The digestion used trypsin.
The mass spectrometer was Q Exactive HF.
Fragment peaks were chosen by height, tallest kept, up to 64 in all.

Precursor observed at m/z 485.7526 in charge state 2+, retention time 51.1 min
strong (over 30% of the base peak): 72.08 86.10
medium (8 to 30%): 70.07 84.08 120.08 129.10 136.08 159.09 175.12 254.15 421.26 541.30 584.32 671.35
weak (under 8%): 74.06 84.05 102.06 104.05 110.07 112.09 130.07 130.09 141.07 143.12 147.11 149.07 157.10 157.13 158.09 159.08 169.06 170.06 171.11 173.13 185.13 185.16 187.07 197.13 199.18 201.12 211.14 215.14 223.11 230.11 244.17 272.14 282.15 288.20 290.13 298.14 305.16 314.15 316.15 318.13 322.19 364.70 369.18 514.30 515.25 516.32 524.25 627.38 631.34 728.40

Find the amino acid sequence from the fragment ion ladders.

Precursor record: m/z 485.7526 | charge 2+ | neutral mass 969.491 Da.

Stepping through the y ions from the C-terminus, beginning from water plus a proton (19.018):
y1 175.12: +156.10 = R
y2 322.19: +147.07 = F
y3 421.26: +99.07 = V
y4 584.32: +163.06 = Y
y5 671.35: +87.03 = S
From: last y ion; to: whole peptide (MH+); difference: 299.15 = perhaps L/I + W (order unknown)

What the steps support is {299.15}SYVFR; they leave the rest open.

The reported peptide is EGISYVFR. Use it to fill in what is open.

- EGI: calculated 299.148, observed 299.15
Its calculated mass is 969.492 Da, and the precursor gives 969.491.

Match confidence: 99%
Fragment ions:
72.08 Imm-V
84.05 Imm-E-H2O
86.10 Imm-L/I
102.06 a1
112.09 Imm-R-NH3
120.08 Imm-F
136.08 Imm-Y
143.12 int GI-CO
158.09 y1-NH3
159.08 a2
169.06 b2-H2O
171.11 int GI
173.13 int IS-CO
175.12 y1
187.07 b2
201.12 int IS
282.15 b3-H2O
305.16 y2-NH3
322.19 y2
369.18 b4-H2O
421.26 y3
584.32 y4
671.35 y5